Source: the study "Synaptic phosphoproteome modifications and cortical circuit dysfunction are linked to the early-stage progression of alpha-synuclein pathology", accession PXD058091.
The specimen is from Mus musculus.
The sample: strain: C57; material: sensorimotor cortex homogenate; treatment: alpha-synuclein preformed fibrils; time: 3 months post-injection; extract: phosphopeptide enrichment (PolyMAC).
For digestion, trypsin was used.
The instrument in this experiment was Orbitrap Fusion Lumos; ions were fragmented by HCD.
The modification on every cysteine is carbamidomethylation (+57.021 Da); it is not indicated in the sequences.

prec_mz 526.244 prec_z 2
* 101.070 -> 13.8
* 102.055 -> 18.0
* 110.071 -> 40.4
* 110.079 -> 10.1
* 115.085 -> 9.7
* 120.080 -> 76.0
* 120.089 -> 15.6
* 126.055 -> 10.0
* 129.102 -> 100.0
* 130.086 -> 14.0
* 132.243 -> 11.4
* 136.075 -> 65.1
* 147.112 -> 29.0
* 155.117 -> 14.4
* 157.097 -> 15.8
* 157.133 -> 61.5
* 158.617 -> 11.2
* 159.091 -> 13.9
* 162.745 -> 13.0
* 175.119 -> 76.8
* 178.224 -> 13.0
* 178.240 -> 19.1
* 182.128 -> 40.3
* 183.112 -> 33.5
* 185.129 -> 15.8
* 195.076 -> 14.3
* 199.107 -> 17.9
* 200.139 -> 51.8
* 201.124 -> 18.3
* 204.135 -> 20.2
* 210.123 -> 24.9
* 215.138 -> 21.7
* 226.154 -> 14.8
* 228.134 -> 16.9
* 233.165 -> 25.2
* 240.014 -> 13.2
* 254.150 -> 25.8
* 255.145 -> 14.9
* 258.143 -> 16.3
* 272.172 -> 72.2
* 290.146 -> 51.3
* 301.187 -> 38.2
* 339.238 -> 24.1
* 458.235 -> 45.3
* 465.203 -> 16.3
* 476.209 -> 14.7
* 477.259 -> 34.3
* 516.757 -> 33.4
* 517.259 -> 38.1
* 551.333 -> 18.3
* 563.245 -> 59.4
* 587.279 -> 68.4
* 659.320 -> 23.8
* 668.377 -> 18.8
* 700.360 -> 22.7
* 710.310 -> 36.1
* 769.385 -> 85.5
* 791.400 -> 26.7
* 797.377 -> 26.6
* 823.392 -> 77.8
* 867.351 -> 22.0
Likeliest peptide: AIS[Phospho]LEGEPR
Confidence: confident, 99%
Calculated monoisotopic mass: 1050.4747 Da; Source protein: Disks large homolog 2 (Dlg2, Q91XM9); Protein positions: 412-420; Taxon: Mus musculus; Measured neutral mass: 1050.473 Da; Order not fixed by the main ion series: A1-I2, G6-E7
Fragment assignments:
* 101.070 -> 13.8 (none)
* 102.055 -> 18.0 (immonium E)
* 110.071 -> 40.4 (none)
* 110.079 -> 10.1 (none)
* 115.085 -> 9.7 (none)
* 120.080 -> 76.0 (none)
* 120.089 -> 15.6 (none)
* 126.055 -> 10.0 (none)
* 129.102 -> 100.0 (none)
* 130.086 -> 14.0 (none)
* 132.243 -> 11.4 (none)
* 136.075 -> 65.1 (none)
* 147.112 -> 29.0 (none)
* 155.117 -> 14.4 (none)
* 157.097 -> 15.8 (none)
* 157.133 -> 61.5 (a2)
* 158.617 -> 11.2 (none)
* 159.091 -> 13.9 (none)
* 162.745 -> 13.0 (none)
* 175.119 -> 76.8 (y1)
* 178.224 -> 13.0 (none)
* 178.240 -> 19.1 (none)
* 182.128 -> 40.3 (none)
* 183.112 -> 33.5 (none)
* 185.129 -> 15.8 (b2)
* 195.076 -> 14.3 (none)
* 199.107 -> 17.9 (none)
* 200.139 -> 51.8 (none)
* 201.124 -> 18.3 (none)
* 204.135 -> 20.2 (none)
* 210.123 -> 24.9 (none)
* 215.138 -> 21.7 (none)
* 226.154 -> 14.8 (none)
* 228.134 -> 16.9 (none)
* 233.165 -> 25.2 (none)
* 240.014 -> 13.2 (none)
* 254.150 -> 25.8 (b3-H3PO4)
* 255.145 -> 14.9 (y2-NH3)
* 258.143 -> 16.3 (none)
* 272.172 -> 72.2 (y2)
* 290.146 -> 51.3 (none)
* 301.187 -> 38.2 (none)
* 339.238 -> 24.1 (none)
* 458.235 -> 45.3 (y4)
* 465.203 -> 16.3 (b4)
* 476.209 -> 14.7 (none)
* 477.259 -> 34.3 (precursor-H3PO4++)
* 516.757 -> 33.4 (none)
* 517.259 -> 38.1 (none)
* 551.333 -> 18.3 (none)
* 563.245 -> 59.4 (none)
* 587.279 -> 68.4 (y5)
* 659.320 -> 23.8 (none)
* 668.377 -> 18.8 (none)
* 700.360 -> 22.7 (y6)
* 710.310 -> 36.1 (none)
* 769.385 -> 85.5 (y7-H3PO4)
* 791.400 -> 26.7 (none)
* 797.377 -> 26.6 (none)
* 823.392 -> 77.8 (none)
* 867.351 -> 22.0 (y7)